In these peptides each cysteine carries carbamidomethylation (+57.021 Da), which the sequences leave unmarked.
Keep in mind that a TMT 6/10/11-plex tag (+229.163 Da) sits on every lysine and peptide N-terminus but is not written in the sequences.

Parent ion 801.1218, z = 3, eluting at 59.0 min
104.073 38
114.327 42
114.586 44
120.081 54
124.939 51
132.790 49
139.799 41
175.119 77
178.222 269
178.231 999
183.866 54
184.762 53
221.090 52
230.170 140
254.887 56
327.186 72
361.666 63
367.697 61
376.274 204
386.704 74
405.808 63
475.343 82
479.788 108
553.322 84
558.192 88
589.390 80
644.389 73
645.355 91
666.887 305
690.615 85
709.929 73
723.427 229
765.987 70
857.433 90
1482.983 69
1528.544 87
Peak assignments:
  175.12 y1
  645.36 y5
  857.43 y7
  479.79 b5²⁺
  553.32 b6²⁺
  666.89 b8²⁺
  723.43 b9²⁺
  120.08 imm(F)
  230.17 whole tag
Likeliest peptide: AGKNEFLNLVPDIEEVR
Assignment confidence: 90%
Modifications: only the fixed ones
Chemical formula: C102[13C]8H179N25[15N]2O32
Calculated mass: 2400.3419 Da
Intensity explained: 28%
Cleavages seen: 7 of 16
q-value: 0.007

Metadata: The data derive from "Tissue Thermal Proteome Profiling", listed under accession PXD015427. The sample was obtained from Rattus norvegicus. Proteolytic enzyme: trypsin. Data were collected with HCD fragmentation on Q Exactive.